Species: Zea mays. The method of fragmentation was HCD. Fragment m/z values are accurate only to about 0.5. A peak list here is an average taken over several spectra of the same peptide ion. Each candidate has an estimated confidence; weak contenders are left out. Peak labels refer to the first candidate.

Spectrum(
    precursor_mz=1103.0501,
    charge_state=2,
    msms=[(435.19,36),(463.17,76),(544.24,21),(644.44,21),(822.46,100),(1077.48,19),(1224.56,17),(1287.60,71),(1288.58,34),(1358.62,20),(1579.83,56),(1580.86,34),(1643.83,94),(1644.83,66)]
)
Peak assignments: y9 = 1077.48, y11 = 1287.60, y11²⁺ = 644.44, y12 = 1358.62, y15 = 1643.83, y15²⁺ = 822.46, b4 = 463.17, b5-H2O = 544.24, a4 = 435.19, y11 13C = 1288.58, y15 13C = 1644.83
Candidates, best first: {"SVLYVPGMAPLSNEEIM[Oxidation]NPK": "90%"}
Monoisotopic mass: 2204.0857 Da | Matched intensity: 84% | Bonds covered: 5 of 19 | Order taken from the database: S1-Y4, P6-M8, P10-L11, S12-K20